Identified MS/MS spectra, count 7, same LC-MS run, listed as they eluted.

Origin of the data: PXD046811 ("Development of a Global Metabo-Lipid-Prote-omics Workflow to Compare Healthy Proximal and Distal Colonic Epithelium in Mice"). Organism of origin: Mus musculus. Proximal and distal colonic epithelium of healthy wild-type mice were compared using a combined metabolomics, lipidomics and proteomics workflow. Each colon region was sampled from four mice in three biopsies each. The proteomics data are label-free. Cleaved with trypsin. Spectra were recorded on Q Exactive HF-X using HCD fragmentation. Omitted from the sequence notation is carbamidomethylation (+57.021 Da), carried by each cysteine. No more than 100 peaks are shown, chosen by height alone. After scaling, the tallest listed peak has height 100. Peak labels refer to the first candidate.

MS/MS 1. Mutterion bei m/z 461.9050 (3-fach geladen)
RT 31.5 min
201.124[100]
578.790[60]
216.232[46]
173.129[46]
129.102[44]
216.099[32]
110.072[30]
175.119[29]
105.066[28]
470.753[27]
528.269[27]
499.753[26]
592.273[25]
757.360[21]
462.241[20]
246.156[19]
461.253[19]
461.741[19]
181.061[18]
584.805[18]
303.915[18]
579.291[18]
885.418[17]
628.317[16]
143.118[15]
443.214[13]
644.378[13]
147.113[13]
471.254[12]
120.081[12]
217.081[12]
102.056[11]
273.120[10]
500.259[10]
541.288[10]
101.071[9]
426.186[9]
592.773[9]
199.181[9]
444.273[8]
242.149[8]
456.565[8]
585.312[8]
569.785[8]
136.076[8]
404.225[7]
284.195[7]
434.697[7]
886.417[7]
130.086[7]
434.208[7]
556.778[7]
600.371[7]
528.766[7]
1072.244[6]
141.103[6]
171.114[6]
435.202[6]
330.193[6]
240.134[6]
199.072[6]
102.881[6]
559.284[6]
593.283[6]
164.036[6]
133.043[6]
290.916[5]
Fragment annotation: 101.071 Q immonium, 102.056 E immonium, 110.072 H immonium, 175.119 y_1, 199.072 b_2-NH3, 216.099 b_2, 273.120 b_3, 284.195 int(GII), 404.225 y_3, 434.208 y_7-H2O 2+, 434.697 y_7-NH3 2+, 435.202 y_7-NH3 2+ isotope, 443.214 y_7 2+, 499.753 y_8 2+, 500.259 y_8 2+ isotope, 541.288 y_4, 584.805 y_10 2+, 585.312 y_10 2+ isotope, 628.317 y_5, 757.360 y_6, 885.418 y_7, 886.417 y_7 isotope
Proposed sequence: SQGIIQESHTQR
Conf.: high, 99%
Modified residues: none
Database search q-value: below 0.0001
Protein match: Nesprin-1 (Syne1, Q6ZWR6)
Residues: 5080-5091

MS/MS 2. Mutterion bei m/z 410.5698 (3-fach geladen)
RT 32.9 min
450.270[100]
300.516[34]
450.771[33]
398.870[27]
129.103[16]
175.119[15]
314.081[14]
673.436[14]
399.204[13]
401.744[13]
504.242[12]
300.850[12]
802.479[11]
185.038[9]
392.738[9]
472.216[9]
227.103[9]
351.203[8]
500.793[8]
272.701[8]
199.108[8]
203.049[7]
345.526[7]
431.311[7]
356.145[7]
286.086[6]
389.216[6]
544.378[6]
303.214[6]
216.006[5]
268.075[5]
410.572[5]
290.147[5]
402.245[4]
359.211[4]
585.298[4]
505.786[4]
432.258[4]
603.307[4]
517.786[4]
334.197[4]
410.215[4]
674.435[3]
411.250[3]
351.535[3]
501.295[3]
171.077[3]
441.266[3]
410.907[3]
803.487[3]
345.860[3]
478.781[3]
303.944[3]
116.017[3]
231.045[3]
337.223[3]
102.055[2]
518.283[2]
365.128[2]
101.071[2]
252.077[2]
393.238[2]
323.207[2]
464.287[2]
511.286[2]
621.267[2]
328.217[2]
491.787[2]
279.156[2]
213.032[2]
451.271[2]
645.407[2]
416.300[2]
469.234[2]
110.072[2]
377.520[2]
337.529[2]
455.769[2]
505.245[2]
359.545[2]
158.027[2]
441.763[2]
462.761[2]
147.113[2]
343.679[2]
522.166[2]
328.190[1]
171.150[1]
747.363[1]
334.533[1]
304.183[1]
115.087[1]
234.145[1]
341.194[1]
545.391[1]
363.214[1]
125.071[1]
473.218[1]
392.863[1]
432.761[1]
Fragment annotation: 101.071 Q immonium, 102.055 E immonium, 129.103 y_1-H2O, 147.113 y_1, 303.214 y_2, 323.207 y_5 2+, 343.679 b_6 2+, 410.572 prec 3+, 410.907 prec 3+ isotope, 416.300 y_3, 472.216 b_4, 473.218 b_4 isotope, 585.298 b_5, 645.407 y_5
Proposed sequence: AREDITQLRK
Conf.: fairly high, 90%
Modified residues: none
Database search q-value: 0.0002
Protein match: Caspase-8 (Casp8, O89110)
Residues: 249-258

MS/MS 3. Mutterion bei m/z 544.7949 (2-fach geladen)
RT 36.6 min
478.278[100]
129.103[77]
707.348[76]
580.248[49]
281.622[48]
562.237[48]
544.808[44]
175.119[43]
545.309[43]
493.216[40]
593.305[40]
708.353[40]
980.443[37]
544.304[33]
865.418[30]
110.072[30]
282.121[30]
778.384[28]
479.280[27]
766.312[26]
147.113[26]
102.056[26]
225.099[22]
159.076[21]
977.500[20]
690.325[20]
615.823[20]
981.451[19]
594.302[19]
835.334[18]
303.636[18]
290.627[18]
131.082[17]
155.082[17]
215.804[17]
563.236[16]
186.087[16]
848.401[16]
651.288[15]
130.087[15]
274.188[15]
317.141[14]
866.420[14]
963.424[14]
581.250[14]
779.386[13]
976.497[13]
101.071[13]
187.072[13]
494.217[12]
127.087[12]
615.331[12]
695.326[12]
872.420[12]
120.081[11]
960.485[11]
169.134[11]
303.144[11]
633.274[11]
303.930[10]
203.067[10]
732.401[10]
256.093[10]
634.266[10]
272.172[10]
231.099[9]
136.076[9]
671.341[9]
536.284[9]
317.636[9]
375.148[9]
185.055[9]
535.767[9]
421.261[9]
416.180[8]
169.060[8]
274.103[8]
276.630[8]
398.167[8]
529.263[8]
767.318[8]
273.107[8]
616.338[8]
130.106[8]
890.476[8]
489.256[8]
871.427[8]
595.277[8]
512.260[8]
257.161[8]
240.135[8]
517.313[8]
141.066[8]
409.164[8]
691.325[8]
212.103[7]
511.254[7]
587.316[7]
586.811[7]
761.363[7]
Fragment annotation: 129.103 y_1-H2O, 130.087 y_1-NH3, 130.106 y_1-H2O isotope, 136.076 Y immonium, 147.113 y_1, 536.284 prec-NH3 2+, 960.485 y_7
Proposed sequence: KYIKDYMK
Conf.: fairly high, 90%
Modified residues: none
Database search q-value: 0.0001
Protein match: Translationally-controlled tumor protein (Tpt1, P63028)
Residues: 90-97
Further peaks fit a co-eluting peptide: HSGPNSADSANDGFVR, 3+, precursor 544.25. Ions: 175.119 y_1, 225.099 b_2, 274.188 y_2, 282.121 b_3, 478.278 y_4, 493.216 b_5, 580.248 b_6, 593.305 y_5, 651.288 b_7, 707.348 y_6, 766.312 b_8, 778.384 y_7, 865.418 y_8, 980.443 y_9

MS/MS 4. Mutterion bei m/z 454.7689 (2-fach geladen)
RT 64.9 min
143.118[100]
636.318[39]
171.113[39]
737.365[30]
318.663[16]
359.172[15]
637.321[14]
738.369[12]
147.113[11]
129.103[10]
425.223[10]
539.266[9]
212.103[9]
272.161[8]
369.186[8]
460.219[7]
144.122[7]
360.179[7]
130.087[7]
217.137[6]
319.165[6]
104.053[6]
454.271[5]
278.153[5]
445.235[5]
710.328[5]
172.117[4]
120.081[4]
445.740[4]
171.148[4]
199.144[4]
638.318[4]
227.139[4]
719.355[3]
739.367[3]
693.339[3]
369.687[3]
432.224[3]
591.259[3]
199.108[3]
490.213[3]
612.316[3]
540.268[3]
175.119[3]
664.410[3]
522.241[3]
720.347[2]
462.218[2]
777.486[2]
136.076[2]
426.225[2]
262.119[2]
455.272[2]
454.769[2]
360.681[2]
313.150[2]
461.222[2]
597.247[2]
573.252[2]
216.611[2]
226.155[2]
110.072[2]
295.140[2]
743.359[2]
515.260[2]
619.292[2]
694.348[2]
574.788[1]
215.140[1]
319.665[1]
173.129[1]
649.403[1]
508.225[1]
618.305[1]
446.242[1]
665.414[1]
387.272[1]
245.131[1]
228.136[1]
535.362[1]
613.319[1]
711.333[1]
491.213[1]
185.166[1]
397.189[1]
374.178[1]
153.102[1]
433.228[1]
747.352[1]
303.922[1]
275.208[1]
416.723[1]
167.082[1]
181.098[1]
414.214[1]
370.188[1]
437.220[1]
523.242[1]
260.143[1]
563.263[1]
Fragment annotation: 104.053 M immonium, 120.081 F immonium, 129.103 y_1-H2O, 130.087 y_1-NH3, 147.113 y_1, 217.137 a_2, 245.131 b_2, 275.208 y_2, 374.178 b_3, 454.769 prec 2+, 455.272 prec 2+ isotope, 535.362 y_4, 664.410 y_5, 665.414 y_5 isotope, 777.486 y_6
Proposed sequence: MLELFKK
Conf.: fairly high, 90%
Modified residues: none
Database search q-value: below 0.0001
Protein match: Small ribosomal subunit protein mS39 (Ptcd3, Q14C51)
Residues: 595-601

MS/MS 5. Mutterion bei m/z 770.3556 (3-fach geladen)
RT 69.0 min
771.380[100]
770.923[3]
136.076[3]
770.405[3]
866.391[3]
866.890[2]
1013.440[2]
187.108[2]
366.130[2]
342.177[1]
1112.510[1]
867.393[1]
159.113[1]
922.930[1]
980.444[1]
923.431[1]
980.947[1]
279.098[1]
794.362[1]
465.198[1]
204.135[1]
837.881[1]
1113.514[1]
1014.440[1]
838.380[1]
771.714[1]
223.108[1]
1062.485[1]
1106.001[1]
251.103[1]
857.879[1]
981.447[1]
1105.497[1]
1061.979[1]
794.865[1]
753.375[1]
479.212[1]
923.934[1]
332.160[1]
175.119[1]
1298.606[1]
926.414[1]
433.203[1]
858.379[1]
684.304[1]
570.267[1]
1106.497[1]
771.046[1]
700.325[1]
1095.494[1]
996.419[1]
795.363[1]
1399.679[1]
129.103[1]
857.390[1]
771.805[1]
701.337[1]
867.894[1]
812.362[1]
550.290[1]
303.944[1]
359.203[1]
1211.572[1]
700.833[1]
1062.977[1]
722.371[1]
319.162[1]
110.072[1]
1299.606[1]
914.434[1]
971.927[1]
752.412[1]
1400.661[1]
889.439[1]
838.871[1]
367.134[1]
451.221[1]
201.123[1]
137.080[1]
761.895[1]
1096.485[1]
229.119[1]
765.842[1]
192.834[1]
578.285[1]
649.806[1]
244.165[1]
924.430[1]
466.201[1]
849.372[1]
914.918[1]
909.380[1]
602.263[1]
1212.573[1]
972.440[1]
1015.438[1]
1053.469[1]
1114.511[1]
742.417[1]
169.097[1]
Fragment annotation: 110.072 H immonium, 129.103 y_1-H2O, 136.076 Y immonium, 137.080 Y immonium isotope, 159.113 a_2, 169.097 b_2-H2O, 187.108 b_2, 201.123 int(DL-CO), 204.135 y_2, 223.108 int(SY-CO), 229.119 int(DL), 251.103 int(SY), 279.098 int(YD), 319.162 y_3, 332.160 b_3-H2O, 366.130 int(SYD), 367.134 int(HND), 433.203 y_4, 465.198 b_4, 466.201 b_4 isotope, 479.212 int(SYDL), 550.290 a_5, 570.267 y_5, 578.285 b_5, 649.806 y_12 2+, 684.304 y_6, 700.325 y_13 2+, 700.833 y_13 2+ isotope, 701.337 y_13 2+ 2nd isotope, 765.842 y_14 2+, 794.362 y_15 2+, 794.865 y_15 2+ isotope, 795.363 y_15 2+ 2nd isotope, 812.362 y_7, 837.881 y_16 2+, 838.380 y_16 2+ isotope, 857.390 y_17-H2O 2+, 857.879 y_17-NH3 2+, 858.379 y_17-NH3 2+ isotope, 866.391 y_17 2+, 866.890 y_17 2+ isotope, 867.393 y_17 2+ 2nd isotope, 867.894 y_17 2+ 3rd isotope, 909.380 y_8-NH3, 914.434 y_18-NH3 2+, 922.930 y_18 2+, 923.431 y_18 2+ isotope, 923.934 y_18 2+ 2nd isotope, 924.430 y_18 2+ 3rd isotope, 926.414 y_8, 971.927 y_19-NH3 2+, 980.444 y_19 2+, 980.947 y_19 2+ isotope, 981.447 y_19 2+ 2nd isotope, 996.419 y_9-NH3, 1013.440 y_9, 1014.440 y_9 isotope, 1015.438 y_9 2nd isotope, 1053.469 b_20 2+, 1061.979 y_20 2+, 1062.485 y_20 2+ isotope, 1095.494 y_10-NH3, 1105.497 y_21 2+, 1106.001 y_21 2+ isotope, 1106.497 y_21 2+ 2nd isotope, 1112.510 y_10, 1113.514 y_10 isotope, 1114.511 y_10 2nd isotope, 1211.572 y_11, 1212.573 y_11 isotope, 1298.606 y_12, 1299.606 y_12 isotope, 1399.679 y_13
Proposed sequence: VSYDLGSGMTSVVSNQNHNDGK
Conf.: high, 99%
Modified residues: none
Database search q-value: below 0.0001
Protein match: Laminin subunit alpha-2 (Lama2, Q60675)
Residues: 2396-2417

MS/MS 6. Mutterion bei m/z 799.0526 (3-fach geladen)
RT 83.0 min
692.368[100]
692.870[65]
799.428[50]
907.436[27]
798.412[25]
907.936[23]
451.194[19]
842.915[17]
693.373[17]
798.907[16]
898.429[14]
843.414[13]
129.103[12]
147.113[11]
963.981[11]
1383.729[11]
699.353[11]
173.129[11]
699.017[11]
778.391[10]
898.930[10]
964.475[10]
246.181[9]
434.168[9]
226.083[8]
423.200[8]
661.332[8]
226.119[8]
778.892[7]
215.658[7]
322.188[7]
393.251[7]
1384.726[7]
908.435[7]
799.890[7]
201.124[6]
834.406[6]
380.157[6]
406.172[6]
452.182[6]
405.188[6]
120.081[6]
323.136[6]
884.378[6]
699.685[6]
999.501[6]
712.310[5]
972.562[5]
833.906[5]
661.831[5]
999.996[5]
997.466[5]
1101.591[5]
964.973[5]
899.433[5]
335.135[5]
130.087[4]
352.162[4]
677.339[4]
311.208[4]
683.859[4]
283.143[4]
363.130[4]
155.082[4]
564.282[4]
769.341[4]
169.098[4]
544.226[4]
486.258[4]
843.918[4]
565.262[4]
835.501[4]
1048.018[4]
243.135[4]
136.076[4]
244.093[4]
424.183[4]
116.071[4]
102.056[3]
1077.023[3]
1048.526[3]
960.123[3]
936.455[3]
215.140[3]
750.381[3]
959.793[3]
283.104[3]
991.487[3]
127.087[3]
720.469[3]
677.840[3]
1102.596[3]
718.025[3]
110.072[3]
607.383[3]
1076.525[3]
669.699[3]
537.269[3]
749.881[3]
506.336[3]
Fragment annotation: 102.056 a_1, 110.072 H immonium, 120.081 F immonium, 127.087 int(GP-CO), 129.103 y_1-H2O, 130.087 y_1-NH3, 147.113 y_1, 155.082 int(GP), 169.098 int(PA), 215.140 int(IT), 226.083 b_2-H2O, 226.119 int(GPA), 243.135 int(LE), 244.093 b_2, 246.181 y_2, 283.104 b_3-H2O, 283.143 int(PGQ), 380.157 b_4-H2O, 393.251 y_3, 451.194 b_5-H2O, 452.182 b_5-NH3, 506.336 y_4, 564.282 b_6-H2O, 565.262 b_6-NH3, 607.383 y_5, 683.859 y_12-NH3 2+, 692.368 y_12 2+, 692.870 y_12 2+ isotope, 693.373 y_12 2+ 2nd isotope, 699.017 y_19 3+, 699.353 y_19 3+ isotope, 699.685 y_19 3+ 2nd isotope, 718.025 y_20 3+, 720.469 y_6, 749.881 y_13 2+, 750.381 y_13 2+ isotope, 778.391 y_14 2+, 778.892 y_14 2+ isotope, 833.906 y_15-H2O 2+, 834.406 y_15-NH3 2+, 835.501 y_7, 842.915 y_15 2+, 843.414 y_15 2+ isotope, 843.918 y_15 2+ 2nd isotope, 898.429 y_16-H2O 2+, 898.930 y_16-H2O 2+ isotope, 899.433 y_16-H2O 2+ 2nd isotope, 907.436 y_16 2+, 907.936 y_16 2+ isotope, 908.435 y_16 2+ 2nd isotope, 963.981 y_17 2+, 964.475 y_17 2+ isotope, 964.973 y_17 2+ 2nd isotope, 972.562 y_8, 999.501 y_18 2+, 999.996 y_18 2+ isotope, 1048.018 y_19 2+, 1048.526 y_19 2+ isotope, 1076.525 y_20 2+, 1077.023 y_20 2+ isotope, 1101.591 y_9, 1102.596 y_9 isotope, 1383.729 y_12, 1384.726 y_12 isotope
Proposed sequence: ENGPALEEGDPGQEHDITLFVK
Conf.: high, 99%
Modified residues: none
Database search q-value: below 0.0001
Protein match: Chloride intracellular channel protein 6 (Clic6, Q8BHB9)
Residues: 347-368

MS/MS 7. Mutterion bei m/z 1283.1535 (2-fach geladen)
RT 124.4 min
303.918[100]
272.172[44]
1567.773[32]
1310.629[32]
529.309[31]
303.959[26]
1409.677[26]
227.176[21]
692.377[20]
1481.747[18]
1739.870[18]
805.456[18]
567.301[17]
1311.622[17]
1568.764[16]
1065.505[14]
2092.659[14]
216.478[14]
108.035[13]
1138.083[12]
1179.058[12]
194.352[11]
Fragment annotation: 227.176 b_2, 272.172 y_2, 529.309 y_5, 692.377 y_6, 805.456 y_7, 1310.629 y_11, 1311.622 y_11 isotope, 1409.677 y_12, 1567.773 y_14, 1568.764 y_14 isotope, 1739.870 y_16
Proposed sequence: LLLNGWETASAVNMMELYSGLPR
Conf.: fairly high, 90%
Modified residues: none
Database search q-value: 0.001
Protein match: Leucine carboxyl methyltransferase 1 (Lcmt1, A2RTH5)
Residues: 266-288